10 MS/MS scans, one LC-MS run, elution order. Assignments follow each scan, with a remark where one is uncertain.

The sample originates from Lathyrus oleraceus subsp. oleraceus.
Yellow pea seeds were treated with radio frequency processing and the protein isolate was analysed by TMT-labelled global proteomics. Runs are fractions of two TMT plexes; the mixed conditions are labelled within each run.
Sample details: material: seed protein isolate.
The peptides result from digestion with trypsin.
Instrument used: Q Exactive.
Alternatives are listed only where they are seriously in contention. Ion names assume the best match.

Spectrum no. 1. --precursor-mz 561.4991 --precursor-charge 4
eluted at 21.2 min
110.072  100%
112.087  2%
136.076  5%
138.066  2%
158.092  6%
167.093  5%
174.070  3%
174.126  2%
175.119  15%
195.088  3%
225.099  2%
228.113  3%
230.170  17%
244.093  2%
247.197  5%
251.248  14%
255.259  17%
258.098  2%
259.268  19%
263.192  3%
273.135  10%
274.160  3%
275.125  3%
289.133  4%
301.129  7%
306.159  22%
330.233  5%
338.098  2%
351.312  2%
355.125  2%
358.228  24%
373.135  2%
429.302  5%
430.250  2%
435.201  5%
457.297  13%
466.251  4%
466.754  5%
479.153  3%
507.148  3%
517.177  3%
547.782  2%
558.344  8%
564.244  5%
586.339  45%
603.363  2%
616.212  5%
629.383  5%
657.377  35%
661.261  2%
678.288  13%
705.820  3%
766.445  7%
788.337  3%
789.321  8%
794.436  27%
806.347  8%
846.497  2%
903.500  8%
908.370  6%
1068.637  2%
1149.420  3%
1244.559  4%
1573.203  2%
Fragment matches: y1 at 175.119 | y2 at 306.159 | y3 at 435.201 | y4 at 564.244 | y5 at 678.288 | y6 at 806.347 | y9 at 1149.420 | b1 at 358.228 | b2 at 457.297 | b3 at 586.339 | b4 at 657.377 | b5 at 794.436 | b6++ at 466.251 | b7++ at 547.782 | y1-NH3 at 158.092 | y2-NH3 at 289.133 | y5-NH3 at 661.261 | y6-H2O at 788.337 | y6-NH3 at 789.321 | a1 at 330.233 | a2 at 429.302 | a3 at 558.344 | a4 at 629.383 | a5 at 766.445 | int. GH-CO at 167.093 | int. GH at 195.088 | int. NE at 244.093 | int. HY-CO at 273.135 | int. HH at 275.125 | int. HY at 301.129 | int. NEE-H2O at 355.125 | int. NEE at 373.135 | int. HYC[+45.9877]G at 507.148 | imm H at 110.072 | imm R-NH3 at 112.087 | imm Y at 136.076 | whole tag at 230.170
Top candidate: [+229.1629]-QVEAHHYC[+45.9877]GHQNEEMR
Match probability: 90%
Close rivals: -

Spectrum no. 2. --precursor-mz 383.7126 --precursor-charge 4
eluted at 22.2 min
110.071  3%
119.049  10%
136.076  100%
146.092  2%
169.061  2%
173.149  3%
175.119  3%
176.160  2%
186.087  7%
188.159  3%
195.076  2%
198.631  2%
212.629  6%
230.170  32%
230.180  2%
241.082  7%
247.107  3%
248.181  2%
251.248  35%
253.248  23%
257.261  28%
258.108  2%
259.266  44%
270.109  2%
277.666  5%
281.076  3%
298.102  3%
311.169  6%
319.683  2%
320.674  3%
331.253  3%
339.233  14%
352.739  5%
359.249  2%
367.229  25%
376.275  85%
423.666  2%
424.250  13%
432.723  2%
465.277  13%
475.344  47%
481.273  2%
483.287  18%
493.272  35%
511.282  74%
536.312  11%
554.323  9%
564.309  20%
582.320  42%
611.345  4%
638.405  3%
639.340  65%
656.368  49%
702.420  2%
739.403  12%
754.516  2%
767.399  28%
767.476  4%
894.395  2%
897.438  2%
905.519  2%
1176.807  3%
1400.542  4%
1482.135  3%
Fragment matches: nothing assigned
Top candidate: no peptide assigned
Part of the spectrum fits: (+229.16)-HGSAGQEYVK(+229.16) (4+), giving y1 at 376.275 | b2 at 424.250 | y2 at 475.344 | b3 at 511.282 | b4 at 582.320 | y3 at 638.405 | b5 at 639.340 | b6 at 767.399

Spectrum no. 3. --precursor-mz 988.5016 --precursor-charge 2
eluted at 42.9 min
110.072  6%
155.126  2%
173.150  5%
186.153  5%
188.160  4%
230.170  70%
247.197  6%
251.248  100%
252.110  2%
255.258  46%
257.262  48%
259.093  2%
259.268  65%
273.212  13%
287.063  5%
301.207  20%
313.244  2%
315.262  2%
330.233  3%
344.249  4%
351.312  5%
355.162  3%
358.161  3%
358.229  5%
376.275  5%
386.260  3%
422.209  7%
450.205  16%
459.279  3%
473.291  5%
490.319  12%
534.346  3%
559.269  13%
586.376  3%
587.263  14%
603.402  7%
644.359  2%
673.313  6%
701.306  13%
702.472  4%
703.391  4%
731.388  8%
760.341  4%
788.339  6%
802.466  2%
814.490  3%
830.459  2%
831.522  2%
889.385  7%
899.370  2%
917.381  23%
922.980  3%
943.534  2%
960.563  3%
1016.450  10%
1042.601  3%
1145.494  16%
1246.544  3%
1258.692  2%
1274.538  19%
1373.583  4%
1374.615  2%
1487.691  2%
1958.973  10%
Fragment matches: y2 at 490.319 | y3 at 603.402 | y4 at 702.472 | y5 at 831.522 | y6 at 960.563 | b1 at 301.207 | b2 at 450.205 | b3 at 587.263 | b4 at 701.306 | b5 at 788.339 | b6 at 917.381 | b7 at 1016.450 | b8 at 1145.494 | b9 at 1274.538 | y2-NH3 at 473.291 | y3-NH3 at 586.376 | y5-NH3 at 814.490 | y6-NH3 at 943.534 | y7-NH3 at 1042.601 | b6-H2O at 899.370 | a1 at 273.212 | a2 at 422.209 | a3 at 559.269 | a4 at 673.313 | a5 at 760.341 | a6 at 889.385 | a9 at 1246.544 | int. EVE at 358.161 | imm H at 110.072 | whole tag at 230.170
Top candidate: [+229.1629]-AC[+45.9877]HNSEVEEVIK[+229.1629]N
Match probability: 90%
Close rivals: -

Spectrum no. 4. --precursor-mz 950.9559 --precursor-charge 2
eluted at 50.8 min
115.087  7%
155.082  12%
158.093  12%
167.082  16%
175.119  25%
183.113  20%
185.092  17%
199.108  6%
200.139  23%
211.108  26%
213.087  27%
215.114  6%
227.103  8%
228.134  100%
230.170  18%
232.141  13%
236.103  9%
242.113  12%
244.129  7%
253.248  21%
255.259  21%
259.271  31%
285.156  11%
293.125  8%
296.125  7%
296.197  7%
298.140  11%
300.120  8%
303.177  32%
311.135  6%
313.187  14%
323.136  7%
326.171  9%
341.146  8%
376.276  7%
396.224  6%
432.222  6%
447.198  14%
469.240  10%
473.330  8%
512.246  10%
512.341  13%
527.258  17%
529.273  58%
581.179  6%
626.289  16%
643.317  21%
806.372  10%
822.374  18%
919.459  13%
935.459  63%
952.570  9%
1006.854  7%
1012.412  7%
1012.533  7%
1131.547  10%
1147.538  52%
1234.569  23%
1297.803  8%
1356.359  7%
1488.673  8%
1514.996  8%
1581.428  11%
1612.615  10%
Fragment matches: nothing assigned
Top candidate: no peptide assigned

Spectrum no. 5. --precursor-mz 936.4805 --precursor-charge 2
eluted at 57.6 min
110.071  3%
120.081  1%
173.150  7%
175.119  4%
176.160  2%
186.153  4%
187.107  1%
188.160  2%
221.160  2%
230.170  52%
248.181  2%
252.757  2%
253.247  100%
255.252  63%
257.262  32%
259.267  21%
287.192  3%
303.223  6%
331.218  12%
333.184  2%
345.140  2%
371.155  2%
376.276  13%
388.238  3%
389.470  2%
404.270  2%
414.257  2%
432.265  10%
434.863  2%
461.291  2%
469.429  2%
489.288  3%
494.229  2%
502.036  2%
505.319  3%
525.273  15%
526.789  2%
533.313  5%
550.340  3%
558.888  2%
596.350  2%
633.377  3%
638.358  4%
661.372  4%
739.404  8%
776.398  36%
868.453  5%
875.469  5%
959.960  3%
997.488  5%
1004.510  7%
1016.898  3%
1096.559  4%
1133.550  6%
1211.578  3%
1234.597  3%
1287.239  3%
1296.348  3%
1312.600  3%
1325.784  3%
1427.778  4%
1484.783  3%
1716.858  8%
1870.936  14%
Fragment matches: y1 at 376.276 | y2 at 525.273 | y3 at 638.358 | y4 at 739.404 | y5 at 868.453 | y6 at 997.488 | y7 at 1096.559 | y8 at 1211.578 | b1 at 331.218 | b2 at 432.265 | b3 at 533.313 | b4 at 661.372 | b5 at 776.398 | b6 at 875.469 | b7 at 1004.510 | b8 at 1133.550 | b9 at 1234.597 | b2-H2O at 414.257 | a1 at 303.223 | a2 at 404.270 | a3 at 505.319 | a4 at 633.377 | int. TQD at 345.140 | whole tag at 230.170
Top candidate: [+229.1629]-TTTQDVEETIC[+45.9877]K[+229.1629]
Match probability: 90%
Close rivals: -

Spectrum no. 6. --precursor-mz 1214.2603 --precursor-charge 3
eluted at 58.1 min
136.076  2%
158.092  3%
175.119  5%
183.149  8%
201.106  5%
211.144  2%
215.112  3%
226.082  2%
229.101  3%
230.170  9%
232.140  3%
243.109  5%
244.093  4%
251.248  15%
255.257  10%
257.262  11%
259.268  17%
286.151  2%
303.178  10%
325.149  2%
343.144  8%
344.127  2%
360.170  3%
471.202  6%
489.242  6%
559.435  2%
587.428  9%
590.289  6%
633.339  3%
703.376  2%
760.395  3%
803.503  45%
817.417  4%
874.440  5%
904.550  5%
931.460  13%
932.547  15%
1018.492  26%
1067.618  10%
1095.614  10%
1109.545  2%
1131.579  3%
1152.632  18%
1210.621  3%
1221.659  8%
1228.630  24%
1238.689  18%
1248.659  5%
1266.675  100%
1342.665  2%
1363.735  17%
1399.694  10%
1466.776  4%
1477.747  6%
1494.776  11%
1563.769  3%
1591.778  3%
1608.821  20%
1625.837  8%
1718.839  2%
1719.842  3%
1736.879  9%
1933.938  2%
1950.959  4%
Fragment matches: y1 at 175.119 | y2 at 232.140 | y3 at 303.178 | y5 at 489.242 | y6 at 590.289 | y7 at 703.376 | y8 at 760.395 | y9 at 817.417 | y10 at 874.440 | y11 at 931.460 | y12 at 1018.492 | y13 at 1131.579 | y14 at 1228.630 | y15 at 1342.665 | y16 at 1399.694 | b1 at 587.428 | b3 at 803.503 | b4 at 932.547 | b5 at 1095.614 | b6 at 1152.632 | b7 at 1266.675 | b8 at 1363.735 | b9 at 1494.776 | b10 at 1608.821 | b11 at 1736.879 | b13 at 1950.959 | y1-NH3 at 158.092 | y2-NH3 at 215.112 | y3-NH3 at 286.151 | y14-H2O at 1210.621 | b7-H2O at 1248.659 | b9-NH3 at 1477.747 | b10-NH3 at 1591.778 | b11-NH3 at 1719.842 | b13-NH3 at 1933.938 | a1 at 559.435 | a4 at 904.550 | a5 at 1067.618 | a9 at 1466.776 | int. PI-CO at 183.149 | int. PM-CO at 201.106 | int. PI at 211.144 | int. PM at 229.101 | int. NQ at 243.109 | int. DQ at 244.093 | int. NPM at 343.144 | int. PMNQ at 471.202 | imm Y at 136.076 | whole tag at 230.170
Top candidate: (+229.16)-K(+229.16)TDEYGNPMNQVDQYGNPISGGGGLTGEAGR
Match probability: 99%
Close rivals: -
Modifications: a TMT 6/10/11-plex tag on the N-terminus and a TMT 6/10/11-plex tag on K1 | Precursor error: -1.1 ppm | Explained intensity: 82% | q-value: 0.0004 | Order taken from the database: T2-D3, V12-D13, Q14-Y15, G27-E28

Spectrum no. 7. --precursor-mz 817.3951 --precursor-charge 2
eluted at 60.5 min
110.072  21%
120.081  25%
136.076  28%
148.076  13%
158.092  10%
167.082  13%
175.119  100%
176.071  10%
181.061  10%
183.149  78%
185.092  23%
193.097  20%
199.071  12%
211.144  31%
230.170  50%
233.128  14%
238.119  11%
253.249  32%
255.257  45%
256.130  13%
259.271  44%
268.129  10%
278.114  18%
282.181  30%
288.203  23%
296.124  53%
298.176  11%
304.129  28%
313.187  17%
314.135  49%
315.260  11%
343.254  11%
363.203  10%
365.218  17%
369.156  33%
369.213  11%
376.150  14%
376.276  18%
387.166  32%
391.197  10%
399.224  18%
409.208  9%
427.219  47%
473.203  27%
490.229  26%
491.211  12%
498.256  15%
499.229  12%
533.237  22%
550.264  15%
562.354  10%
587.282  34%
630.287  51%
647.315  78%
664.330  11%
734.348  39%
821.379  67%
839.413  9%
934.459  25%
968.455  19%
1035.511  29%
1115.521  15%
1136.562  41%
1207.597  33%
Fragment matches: nothing assigned
Top candidate: unknown

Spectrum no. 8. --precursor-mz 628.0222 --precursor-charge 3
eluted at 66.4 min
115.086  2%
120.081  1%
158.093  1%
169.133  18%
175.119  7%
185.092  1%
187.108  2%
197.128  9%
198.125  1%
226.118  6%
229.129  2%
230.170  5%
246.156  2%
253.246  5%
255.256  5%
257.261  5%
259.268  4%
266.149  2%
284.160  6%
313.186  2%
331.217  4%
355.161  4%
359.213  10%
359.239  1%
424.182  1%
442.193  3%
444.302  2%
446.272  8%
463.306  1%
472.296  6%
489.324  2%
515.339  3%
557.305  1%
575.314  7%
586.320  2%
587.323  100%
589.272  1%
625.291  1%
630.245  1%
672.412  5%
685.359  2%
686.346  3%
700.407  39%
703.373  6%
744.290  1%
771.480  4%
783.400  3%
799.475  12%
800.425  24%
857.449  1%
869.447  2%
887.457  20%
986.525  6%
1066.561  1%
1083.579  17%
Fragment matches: y1 at 175.119 | y2 at 246.156 | y3 at 359.239 | y4 at 446.272 | y5 at 575.314 | y6 at 703.373 | y7 at 800.425 | y8 at 887.457 | y9 at 986.525 | y10 at 1083.579 | b1 at 359.213 | b2 at 472.296 | b3 at 587.323 | b4 at 700.407 | b5 at 799.475 | y1-NH3 at 158.093 | y2-NH3 at 229.129 | y5-H2O at 557.305 | y6-H2O at 685.359 | y6-NH3 at 686.346 | y7-NH3 at 783.400 | y8-H2O at 869.447 | y10-NH3 at 1066.561 | a1 at 331.217 | a2 at 444.302 | a4 at 672.412 | a5 at 771.480 | int. VP-CO at 169.133 | int. SP at 185.092 | int. VS at 187.108 | int. VP at 197.128 | int. PQ-CO at 198.125 | int. PQ at 226.118 | int. PVS-H2O at 266.149 | int. PVS at 284.160 | int. PQE at 355.161 | int. SPQE at 442.193 | whole tag at 230.170
Top candidate: (+229.16)-ELDLVPVSPQESLAR
Match probability: 99%
Close rivals: -
Modifications: a TMT 6/10/11-plex tag on the N-terminus | Precursor error: +2.0 ppm | Explained intensity: 90% | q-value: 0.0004 | Order taken from the database: none

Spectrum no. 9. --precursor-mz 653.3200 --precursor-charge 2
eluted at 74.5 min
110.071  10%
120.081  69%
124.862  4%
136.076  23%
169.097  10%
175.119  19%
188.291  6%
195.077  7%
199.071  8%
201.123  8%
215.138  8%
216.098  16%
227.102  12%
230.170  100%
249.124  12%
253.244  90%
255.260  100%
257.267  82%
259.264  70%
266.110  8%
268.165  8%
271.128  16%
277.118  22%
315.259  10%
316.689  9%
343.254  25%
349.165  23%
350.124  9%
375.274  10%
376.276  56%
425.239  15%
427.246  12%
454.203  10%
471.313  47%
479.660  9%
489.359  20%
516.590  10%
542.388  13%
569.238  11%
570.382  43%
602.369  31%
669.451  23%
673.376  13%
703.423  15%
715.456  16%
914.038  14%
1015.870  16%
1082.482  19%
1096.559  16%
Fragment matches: nothing assigned
Top candidate: unknown

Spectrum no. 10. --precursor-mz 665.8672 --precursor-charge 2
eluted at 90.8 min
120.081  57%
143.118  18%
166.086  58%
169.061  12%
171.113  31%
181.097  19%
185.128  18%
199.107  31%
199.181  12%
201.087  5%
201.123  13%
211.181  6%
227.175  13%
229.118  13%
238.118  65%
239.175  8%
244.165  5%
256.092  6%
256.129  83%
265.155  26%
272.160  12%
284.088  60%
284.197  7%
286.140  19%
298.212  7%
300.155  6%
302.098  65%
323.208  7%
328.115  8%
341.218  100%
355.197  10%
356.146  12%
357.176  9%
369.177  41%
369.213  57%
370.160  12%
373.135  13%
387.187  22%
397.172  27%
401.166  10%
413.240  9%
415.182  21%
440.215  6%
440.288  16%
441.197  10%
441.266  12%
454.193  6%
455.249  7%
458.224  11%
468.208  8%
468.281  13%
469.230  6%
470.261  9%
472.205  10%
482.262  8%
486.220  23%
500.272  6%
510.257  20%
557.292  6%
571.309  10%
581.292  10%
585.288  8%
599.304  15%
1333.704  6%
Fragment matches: nothing assigned
Top candidate: none found